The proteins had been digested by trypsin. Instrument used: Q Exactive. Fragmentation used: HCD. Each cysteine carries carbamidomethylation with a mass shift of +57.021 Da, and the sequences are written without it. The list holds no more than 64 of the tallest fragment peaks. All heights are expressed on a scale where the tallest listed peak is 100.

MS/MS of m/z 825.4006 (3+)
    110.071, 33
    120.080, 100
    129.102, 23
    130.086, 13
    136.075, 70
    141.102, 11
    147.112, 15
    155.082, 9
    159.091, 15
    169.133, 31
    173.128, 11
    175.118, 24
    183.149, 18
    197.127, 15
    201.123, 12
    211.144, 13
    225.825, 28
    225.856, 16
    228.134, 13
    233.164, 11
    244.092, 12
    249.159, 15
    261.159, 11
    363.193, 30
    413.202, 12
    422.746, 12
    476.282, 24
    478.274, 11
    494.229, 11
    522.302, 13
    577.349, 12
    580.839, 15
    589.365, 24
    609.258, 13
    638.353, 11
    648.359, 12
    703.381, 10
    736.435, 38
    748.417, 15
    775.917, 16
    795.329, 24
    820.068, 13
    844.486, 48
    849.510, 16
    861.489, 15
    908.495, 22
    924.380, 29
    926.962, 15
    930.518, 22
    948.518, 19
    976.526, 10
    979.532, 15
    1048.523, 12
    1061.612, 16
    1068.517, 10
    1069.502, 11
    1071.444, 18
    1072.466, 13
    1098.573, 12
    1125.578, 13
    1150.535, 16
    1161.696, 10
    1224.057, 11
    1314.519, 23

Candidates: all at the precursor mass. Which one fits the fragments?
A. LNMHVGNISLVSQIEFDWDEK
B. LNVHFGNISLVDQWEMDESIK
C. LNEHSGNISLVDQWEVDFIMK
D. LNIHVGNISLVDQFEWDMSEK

Candidate D. In terms of matched b and y ions, the counts are 2 for A, 2 for B, 3 for C and 18 for D.

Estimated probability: 99%
What each peak is: 110.07 (immonium H), 120.08 (immonium F), 129.10 (y1-H2O), 130.09 (y1-NH3), 147.11 (y1), 159.09 (immonium W), 173.13 (int(IS-CO)), 201.12 (int(IS)), 228.13 (b2), 244.09 (int(DQ)), 363.19 (y3), 478.27 (b4), 494.23 (y4), 522.30 (b10-H2O^2), 577.35 (b5), 580.84 (b11^2), 609.26 (y5), 638.35 (b12^2), 748.42 (b7), 775.92 (b14^2), 795.33 (y6), 861.49 (b8), 924.38 (y7), 930.52 (b9-H2O), 948.52 (b9), 1061.61 (b10), 1071.44 (y8), 1314.52 (y10)